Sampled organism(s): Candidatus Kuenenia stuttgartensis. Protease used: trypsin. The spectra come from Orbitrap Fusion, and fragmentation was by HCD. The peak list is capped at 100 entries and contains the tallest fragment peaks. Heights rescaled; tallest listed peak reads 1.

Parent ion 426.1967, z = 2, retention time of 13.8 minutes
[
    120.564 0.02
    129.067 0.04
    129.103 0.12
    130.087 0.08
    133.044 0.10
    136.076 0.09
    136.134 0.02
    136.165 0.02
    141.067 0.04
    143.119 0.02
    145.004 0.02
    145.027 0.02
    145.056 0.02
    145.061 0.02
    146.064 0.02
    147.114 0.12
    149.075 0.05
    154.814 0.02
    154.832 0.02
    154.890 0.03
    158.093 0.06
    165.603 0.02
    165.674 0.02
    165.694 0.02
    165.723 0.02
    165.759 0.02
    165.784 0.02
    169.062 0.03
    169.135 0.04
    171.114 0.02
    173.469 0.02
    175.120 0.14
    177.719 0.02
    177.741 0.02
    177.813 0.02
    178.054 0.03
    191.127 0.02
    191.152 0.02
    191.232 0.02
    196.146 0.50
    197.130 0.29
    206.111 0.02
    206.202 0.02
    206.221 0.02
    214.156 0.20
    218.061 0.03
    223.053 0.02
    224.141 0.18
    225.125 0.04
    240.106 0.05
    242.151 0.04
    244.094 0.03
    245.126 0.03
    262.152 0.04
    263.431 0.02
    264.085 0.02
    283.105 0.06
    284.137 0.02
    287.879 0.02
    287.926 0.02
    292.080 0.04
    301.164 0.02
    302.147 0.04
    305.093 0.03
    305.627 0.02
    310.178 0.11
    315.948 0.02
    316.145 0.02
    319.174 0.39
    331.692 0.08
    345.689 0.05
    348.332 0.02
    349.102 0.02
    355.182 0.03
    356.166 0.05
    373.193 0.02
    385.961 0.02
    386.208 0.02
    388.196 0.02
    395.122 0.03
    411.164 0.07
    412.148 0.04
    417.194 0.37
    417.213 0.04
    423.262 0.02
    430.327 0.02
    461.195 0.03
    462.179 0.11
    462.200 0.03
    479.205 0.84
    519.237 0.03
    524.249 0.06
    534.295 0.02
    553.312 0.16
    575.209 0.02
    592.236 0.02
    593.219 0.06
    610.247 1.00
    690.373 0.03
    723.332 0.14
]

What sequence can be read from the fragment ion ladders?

A neutral mass of 850.379 Da follows from the precursor at m/z 426.1967 with charge 2+.

From a start of water plus a proton (19.018), the y ions read from the C-terminal end:
y1 175.120: +156.102 = R
y2 262.152: +87.032 = S
y3 319.174: +57.022 = G
y4 479.205: +160.031 = C(+57.02)
y5 610.247: +131.042 = M
y6 723.332: +113.085 = L/I
Gap between the last y ion and the whole peptide (MH+): 128.05 = Q

Here is the b series, read from the N-terminus and starting from a proton (1.007):
b2 242.151: +241.144 = a gap that fits L/I + Q (order open)
b3 373.193: +131.042 = M

For the matched peptide, QLMC[Carbamidomethyl]GSR, the calculated mass is 850.379 Da. Caveat: nothing in these steps tells L from I.

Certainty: firm
Assigned peaks: 175.120 (y1), 262.152 (y2), 319.174 (y3), 479.205 (y4), 240.106 (y4^2), 610.247 (y5), 305.627 (y5^2), 723.332 (y6), 242.151 (b2), 373.193 (b3), 158.093 (y1-NH3), 245.126 (y2-NH3), 301.164 (y3-H2O), 302.147 (y3-NH3), 461.195 (y4-H2O), 462.179 (y4-NH3), 592.236 (y5-H2O), 593.219 (y5-NH3), 224.141 (b2-H2O), 225.125 (b2-NH3), 355.182 (b3-H2O), 356.166 (b3-NH3), 214.156 (a2), 417.194 (precursor-H2O^2), 145.061 (internal GS), 218.061 (internal C[Carbamidomethyl]G), 264.085 (internal MC[Carbamidomethyl]-CO), 292.080 (internal MC[Carbamidomethyl]), 305.093 (internal C[Carbamidomethyl]GS), 349.102 (internal MC[Carbamidomethyl]G), 133.044 (immonium C(cam))